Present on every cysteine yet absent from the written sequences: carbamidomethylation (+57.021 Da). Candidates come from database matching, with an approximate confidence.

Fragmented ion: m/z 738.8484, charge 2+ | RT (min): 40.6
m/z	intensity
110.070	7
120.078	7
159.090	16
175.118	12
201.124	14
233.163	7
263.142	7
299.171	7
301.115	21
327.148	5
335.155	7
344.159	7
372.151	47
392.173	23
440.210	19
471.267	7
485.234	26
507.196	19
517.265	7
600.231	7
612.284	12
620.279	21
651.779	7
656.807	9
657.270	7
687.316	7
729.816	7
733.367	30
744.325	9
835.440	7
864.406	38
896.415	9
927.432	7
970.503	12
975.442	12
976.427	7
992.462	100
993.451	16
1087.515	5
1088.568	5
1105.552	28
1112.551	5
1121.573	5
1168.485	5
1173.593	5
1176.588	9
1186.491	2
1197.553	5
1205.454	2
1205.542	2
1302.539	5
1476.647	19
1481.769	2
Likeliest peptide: DANAIQMLLDGCR, secure
Mods: only the fixed ones; Mass error: -2.6 ppm; Share of listed intensity explained: 62%; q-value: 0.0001; Protein: BEACH domain-containing protein (CEY00_Acc14608, A0A2R6QSA9); Observed mass: 1475.682 Da
Ions assigned:
175.118 → y1
299.171 → internal NAI
301.115 → b3
335.155 → y2
344.159 → a4
372.151 → b4
392.173 → y3
485.234 → b5
507.196 → y4
620.279 → y5
733.367 → y6
744.325 → b7
864.406 → y7
970.503 → b9
975.442 → y8-NH3
992.462 → y8
1105.552 → y9
1176.588 → y10

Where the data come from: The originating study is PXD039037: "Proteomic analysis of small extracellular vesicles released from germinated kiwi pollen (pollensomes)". Sample from Actinidia chinensis. Recorded for this sample: material: extracellular vesicles from pollen; treatment: germinated pollen; medium: germination medium (10% sucrose, boric acid, calcium nitrate). Peptides were generated by digestion with trypsin. Measurements were performed with TripleTOF 6600 as the instrument.